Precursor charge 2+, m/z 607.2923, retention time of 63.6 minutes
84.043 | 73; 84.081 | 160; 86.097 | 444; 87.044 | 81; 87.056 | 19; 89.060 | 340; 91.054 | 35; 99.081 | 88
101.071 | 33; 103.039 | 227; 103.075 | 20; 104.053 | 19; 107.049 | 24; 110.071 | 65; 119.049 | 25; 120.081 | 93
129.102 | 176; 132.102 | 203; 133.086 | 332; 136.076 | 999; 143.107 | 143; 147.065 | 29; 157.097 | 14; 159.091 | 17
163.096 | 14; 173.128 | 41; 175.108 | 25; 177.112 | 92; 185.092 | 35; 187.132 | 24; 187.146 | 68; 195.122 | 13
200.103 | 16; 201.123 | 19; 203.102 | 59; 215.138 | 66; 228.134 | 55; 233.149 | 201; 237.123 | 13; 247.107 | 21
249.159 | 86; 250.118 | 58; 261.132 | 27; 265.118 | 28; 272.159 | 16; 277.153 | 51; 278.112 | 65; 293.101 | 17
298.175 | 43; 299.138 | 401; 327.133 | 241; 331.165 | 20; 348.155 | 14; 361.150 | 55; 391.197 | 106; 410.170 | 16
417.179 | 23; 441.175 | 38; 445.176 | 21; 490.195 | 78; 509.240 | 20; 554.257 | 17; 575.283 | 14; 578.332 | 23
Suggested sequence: YYYINYTTI (leaning, 80%)
Observed mass: 1212.570 Da
Peaks accounted for:
| m/z | ion |
|---|---|
| 132.102 | y1 |
| 233.149 | y2 |
| 327.133 | b2 |
| 490.195 | b3 |
| 215.138 | y2-H2O |
| 299.138 | a2 |
| 175.108 | int. TT-CO |
| 185.092 | int. TT-H2O |
| 203.102 | int. TT |
| 228.134 | int. IN |
| 237.123 | int. YT-CO |
| 247.107 | int. YT-H2O |
| 249.159 | int. YI-CO |
| 250.118 | int. NY-CO |
| 265.118 | int. YT |
| 277.153 | int. YI |
| 278.112 | int. NY |
| 391.197 | int. YIN |
| 554.257 | int. YYIN |
| 86.097 | immonium L/I |
| 87.056 | immonium N |
| 136.076 | immonium Y |

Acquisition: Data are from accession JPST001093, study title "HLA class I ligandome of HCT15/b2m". The sample was sourced from Homo sapiens. Digestion enzyme: none used. Spectra were acquired on Q Exactive.